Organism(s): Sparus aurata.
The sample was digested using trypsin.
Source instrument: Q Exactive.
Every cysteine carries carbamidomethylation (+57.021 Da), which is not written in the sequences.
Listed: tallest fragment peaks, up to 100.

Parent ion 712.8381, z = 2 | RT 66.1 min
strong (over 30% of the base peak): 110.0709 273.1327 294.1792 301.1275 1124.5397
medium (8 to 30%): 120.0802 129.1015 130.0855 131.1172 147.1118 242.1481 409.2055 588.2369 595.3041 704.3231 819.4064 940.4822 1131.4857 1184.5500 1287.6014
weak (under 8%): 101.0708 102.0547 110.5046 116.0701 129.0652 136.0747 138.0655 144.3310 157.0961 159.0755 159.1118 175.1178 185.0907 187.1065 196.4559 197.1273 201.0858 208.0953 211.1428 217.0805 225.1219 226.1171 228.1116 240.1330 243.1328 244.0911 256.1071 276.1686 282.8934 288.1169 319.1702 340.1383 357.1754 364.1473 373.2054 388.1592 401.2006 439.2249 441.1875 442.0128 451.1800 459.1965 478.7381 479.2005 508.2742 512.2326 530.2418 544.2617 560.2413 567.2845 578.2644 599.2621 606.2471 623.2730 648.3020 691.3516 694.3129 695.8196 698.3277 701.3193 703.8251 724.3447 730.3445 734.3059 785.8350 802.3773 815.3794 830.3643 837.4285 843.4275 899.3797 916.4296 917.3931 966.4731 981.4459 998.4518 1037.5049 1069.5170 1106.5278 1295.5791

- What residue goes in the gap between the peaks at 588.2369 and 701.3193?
  gap=113.0824; residue=leucine or isoleucine (L/I); residue mass=113.0841

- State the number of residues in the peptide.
  Number of residues: 12.

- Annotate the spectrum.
    147.1118 y1
  294.1792 y2
  409.2055 y3
  508.2742 y4
  595.3041 y5
  724.3447 y6
  837.4285 y7
  966.4731 y8
  1037.5049 y9
  1124.5397 y10
  1287.6014 y11
  301.1275 b2
  388.1592 b3
  459.1965 b4
  588.2369 b5
  701.3193 b6
  830.3643 b7
  917.3931 b8
  1131.4857 b10
  129.1015 y1-H2O
  130.0855 y1-NH3
  276.1686 y2-H2O
  1106.5278 y10-H2O
  441.1875 b4-H2O
  899.3797 b8-H2O
  998.4518 b9-H2O
  273.1327 a2
  560.2413 a5
  703.8251 prec-H2O^2+
  704.3231 prec-NH3^2+
  159.0755 int. SA
  159.1118 int. SV-CO
  187.1065 int. SV
  201.0858 int. AE
  217.0805 int. ES
  225.1219 int. EL-H2O
  243.1328 int. EL
  288.1169 int. SAE
  401.2006 int. SAEL
  451.1800 int. YSAE
  102.0547 imm. E
  110.0709 imm. H
  120.0802 imm. F
  136.0747 imm. Y

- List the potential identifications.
  #1 HYSAELESVDFK	0.99

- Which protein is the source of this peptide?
  Serpin B6 (LOC115569722, A0A671Z2S3), residues 175 to 186.

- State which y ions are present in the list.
  y1, y2, y3, y4, y5, y6, y7, y8, y9, y10 and y11.